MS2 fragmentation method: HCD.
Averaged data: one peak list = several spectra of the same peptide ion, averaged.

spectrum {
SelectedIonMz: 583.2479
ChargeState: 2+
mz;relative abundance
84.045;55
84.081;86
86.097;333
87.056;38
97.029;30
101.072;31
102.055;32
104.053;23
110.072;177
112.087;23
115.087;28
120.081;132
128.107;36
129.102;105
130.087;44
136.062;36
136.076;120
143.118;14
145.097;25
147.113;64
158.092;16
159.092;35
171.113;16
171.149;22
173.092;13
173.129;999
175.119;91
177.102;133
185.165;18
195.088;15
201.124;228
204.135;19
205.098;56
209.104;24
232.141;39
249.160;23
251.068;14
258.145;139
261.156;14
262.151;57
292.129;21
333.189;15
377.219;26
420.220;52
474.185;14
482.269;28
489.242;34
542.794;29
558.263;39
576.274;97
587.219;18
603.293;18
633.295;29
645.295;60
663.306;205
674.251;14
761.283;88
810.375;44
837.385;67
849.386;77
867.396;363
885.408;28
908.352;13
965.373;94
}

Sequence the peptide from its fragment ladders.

With m/z 583.2479 and charge 2+, the precursor has a neutral mass of 1164.481 Da.

y series, read from the C-terminus, starting from water plus a proton (19.018):
y1 175.119: +156.101 = R
y2 232.141: +57.022 = G
y3 333.189: +101.048 = T
y4 420.220: +87.031 = S
y5 587.219: +166.999 = S(+79.97)
y6 674.251: +87.032 = S
y7 761.283: +87.032 = S
y8 908.352: +147.069 = F
y9 965.373: +57.021 = G
MH+ - last y ion: 200.12 = a gap that may be L/I + S, or T + V (this step gives no order)

The b series is read from the N-terminus and starts from a proton (1.007):
b2 201.124: +200.117 = a gap that may be L/I + S, or T + V (this step gives no order)
b3 258.145: +57.021 = G

Reading, N- to C-terminus: [200.117 Da]GFSSS(ph)STGR (unresolved stretches are given as masses).

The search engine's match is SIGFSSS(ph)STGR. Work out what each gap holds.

200.117 = SI (calculated 200.116)
The peptide's calculated mass is 1164.481 Da.

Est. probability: 90%
Next best: SIGFSS(ph)SSTGR, 5%
Interpreted peaks, taking the likeliest candidate: 86.10 imm. L/I, 112.09 imm. R-NH3, 120.08 imm. F, 143.12 IG-CO internal, 158.09 y1-NH3, 171.11 IG internal, 173.13 a2, 175.12 y1, 177.10 GF-CO internal, 201.12 b2, 205.10 GF internal, 232.14 y2, 258.15 b3, 292.13 GFS internal, 333.19 y3, 420.22 y4, 474.19 y9-H2O++, 489.24 y5-H3PO4, 576.27 y6-H3PO4, 587.22 y5, 663.31 y7-H3PO4, 674.25 y6, 761.28 y7, 810.38 y8-H3PO4, 867.40 y9-H3PO4, 908.35 y8, 965.37 y9